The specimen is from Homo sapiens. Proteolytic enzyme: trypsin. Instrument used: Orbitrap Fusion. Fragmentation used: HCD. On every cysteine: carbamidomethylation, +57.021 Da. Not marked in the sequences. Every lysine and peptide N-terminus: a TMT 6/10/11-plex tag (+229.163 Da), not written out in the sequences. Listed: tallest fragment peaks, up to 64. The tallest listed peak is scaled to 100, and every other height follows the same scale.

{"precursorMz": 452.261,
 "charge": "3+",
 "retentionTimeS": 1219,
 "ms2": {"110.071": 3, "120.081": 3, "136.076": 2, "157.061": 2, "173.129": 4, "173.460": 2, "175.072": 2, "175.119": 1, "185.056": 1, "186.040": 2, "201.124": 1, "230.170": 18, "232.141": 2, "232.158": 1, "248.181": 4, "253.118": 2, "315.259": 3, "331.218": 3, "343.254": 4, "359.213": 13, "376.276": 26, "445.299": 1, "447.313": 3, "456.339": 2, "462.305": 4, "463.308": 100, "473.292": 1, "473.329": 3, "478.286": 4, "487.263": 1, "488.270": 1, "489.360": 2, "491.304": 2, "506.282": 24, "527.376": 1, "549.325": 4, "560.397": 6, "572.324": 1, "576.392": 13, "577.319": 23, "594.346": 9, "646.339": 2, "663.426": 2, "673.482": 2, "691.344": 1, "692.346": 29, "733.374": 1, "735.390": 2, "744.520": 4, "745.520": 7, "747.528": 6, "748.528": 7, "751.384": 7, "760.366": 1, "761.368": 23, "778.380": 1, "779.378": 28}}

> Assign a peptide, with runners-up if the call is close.
EFADSISK
Match probability: 0.99

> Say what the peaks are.
120.081 → immonium F
173.129 → SI-CO internal
201.124 → SI internal
230.170 → intact tag
232.158 → y_2^2
331.218 → a_1
359.213 → b_1
376.276 → y_1
445.299 → y_2-H2O
463.308 → y_2
478.286 → a_2
488.270 → b_2-H2O
506.282 → b_2
549.325 → a_3
576.392 → y_3
577.319 → b_3
663.426 → y_4
692.346 → b_4
751.384 → a_5
761.368 → b_5-H2O
779.378 → b_5